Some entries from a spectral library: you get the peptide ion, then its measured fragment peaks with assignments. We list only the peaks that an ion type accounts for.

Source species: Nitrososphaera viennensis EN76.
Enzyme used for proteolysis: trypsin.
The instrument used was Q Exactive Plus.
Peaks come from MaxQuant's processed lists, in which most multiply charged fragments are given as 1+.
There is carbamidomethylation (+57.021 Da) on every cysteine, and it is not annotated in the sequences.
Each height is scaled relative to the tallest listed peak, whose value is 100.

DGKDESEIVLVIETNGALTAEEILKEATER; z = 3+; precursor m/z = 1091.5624
243.134 | 11.4 (EI internal)
283.141 | 30.4 (b3-H2O)
301.151 | 10.9 (b3)
416.179 | 34.7 (b4)
476.244 | 14.3 (y4)
545.220 | 14.7 (b5)
605.294 | 32.3 (y5)
733.379 | 13.7 (y6)
846.468 | 17.6 (y7)
874.384 | 51.9 (b8)
973.448 | 64.2 (b9)
987.987 | 9.3 (y18 2+)
1044.550 | 47.5 (y19 2+)
1086.535 | 61.4 (b10)
1088.609 | 13.0 (y9)
1185.599 | 78.9 (b11)
1200.154 | 16.8 (y22 2+)
1217.650 | 15.1 (y10)
1288.665 | 60.3 (y11)
1298.682 | 8.8 (b12)
1389.719 | 78.2 (y12)
1975.005 | 10.2 (y18)
2300.221 | 100.0 (y21)
Match confidence: 0.99

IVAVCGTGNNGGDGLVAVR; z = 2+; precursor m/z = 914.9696
133.043 | 10.2 (Imm-C(cam))
143.118 | 11.3 (VA-CO internal)
171.113 | 6.1 (VA internal)
175.119 | 21.9 (y1)
185.165 | 33.8 (a2)
213.160 | 57.6 (b2)
218.059 | 1.9 (CG internal)
260.106 | 6.1 (VC internal)
270.181 | 5.6 (VAV internal)
274.187 | 10.1 (y2)
284.197 | 100.0 (b3)
301.096 | 1.6 (CGT-H2O internal)
317.126 | 1.1 (VCG internal)
319.106 | 5.1 (CGT internal)
331.143 | 9.1 (AVC internal)
345.224 | 41.1 (y3)
355.271 | 17.8 (a4)
383.265 | 13.3 (b4)
430.211 | 2.1 (VAVC internal)
444.292 | 11.1 (y4)
614.398 | 36.9 (y6)
714.835 | 1.4 (y15-H2O 2+)
715.328 | 2.2 (y15-NH3 2+)
723.842 | 4.3 (y15 2+)
729.425 | 2.0 (y7)
786.446 | 5.7 (y8)
843.467 | 24.9 (y9)
957.510 | 16.9 (y10)
1071.557 | 11.8 (y11)
1128.576 | 39.4 (y12)
1229.623 | 15.3 (y13)
1269.619 | 6.5 (y14-NH3)
1286.649 | 72.3 (y14)
1428.670 | 3.4 (y15-H2O)
1429.646 | 13.2 (y15-NH3)
1446.676 | 87.6 (y15)
1545.757 | 7.6 (y16)
1616.774 | 17.2 (y17)
Match confidence: 0.99